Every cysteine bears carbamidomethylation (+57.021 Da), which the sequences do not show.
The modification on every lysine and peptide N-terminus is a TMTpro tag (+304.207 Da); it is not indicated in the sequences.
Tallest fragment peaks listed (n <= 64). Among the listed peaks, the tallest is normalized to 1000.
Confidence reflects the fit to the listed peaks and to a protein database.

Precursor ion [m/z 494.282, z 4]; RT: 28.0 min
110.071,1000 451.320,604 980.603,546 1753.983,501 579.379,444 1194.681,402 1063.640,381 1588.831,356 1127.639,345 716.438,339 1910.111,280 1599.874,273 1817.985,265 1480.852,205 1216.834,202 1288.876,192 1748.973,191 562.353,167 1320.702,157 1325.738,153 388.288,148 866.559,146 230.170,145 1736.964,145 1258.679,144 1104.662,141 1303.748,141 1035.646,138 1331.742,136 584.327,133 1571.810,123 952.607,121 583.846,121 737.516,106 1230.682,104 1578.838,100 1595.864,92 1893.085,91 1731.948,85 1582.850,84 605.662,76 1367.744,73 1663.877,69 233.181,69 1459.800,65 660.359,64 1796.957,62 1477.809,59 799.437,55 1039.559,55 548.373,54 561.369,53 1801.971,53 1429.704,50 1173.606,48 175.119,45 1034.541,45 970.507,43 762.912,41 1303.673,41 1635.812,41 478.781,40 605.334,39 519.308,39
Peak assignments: 451.32 = y1 +K, 579.38 = y2 +Q, 716.44 = y3 +H, 737.52 = b1 +K, 866.56 = b2 +E, 980.60 = b3 +N, 1127.64 = b4 +M(+15.99), 1258.68 = b5 +M, 561.37 = y2-H2O, 562.35 = y2-NH3, 1173.61 = y7-CH4SO, 1063.64 = b4-CH4SO, 1194.68 = b5-CH4SO, 1331.74 = b6-CH4SO, 1459.80 = b7-CH4SO, 952.61 = a3, 1230.68 = a5, 110.07 = imm. H
ID: KENM(+15.99)MHQK
Confidence: good
Other contenders: KENMM(+15.99)HQK [speculative]
These differ only in where the modification sits.
Modifications: oxidation on M4; Formula: C66[13C]21H147N17[15N]6O23S2; Monoisotopic mass: 1973.1008 Da; Intensity explained: 48%; Bonds covered: 7 of 7

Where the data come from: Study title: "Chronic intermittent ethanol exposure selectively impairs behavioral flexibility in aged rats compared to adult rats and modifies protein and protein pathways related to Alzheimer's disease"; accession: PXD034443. Sample origin: Rattus norvegicus. Experimental condition: material: hippocampus; time: young adult (8 weeks old at start); tmt mix: ethanol gavage and water gavage rats; fraction: 12. The peptides come from proteins digested with trypsin. The instrument was Q Exactive HF.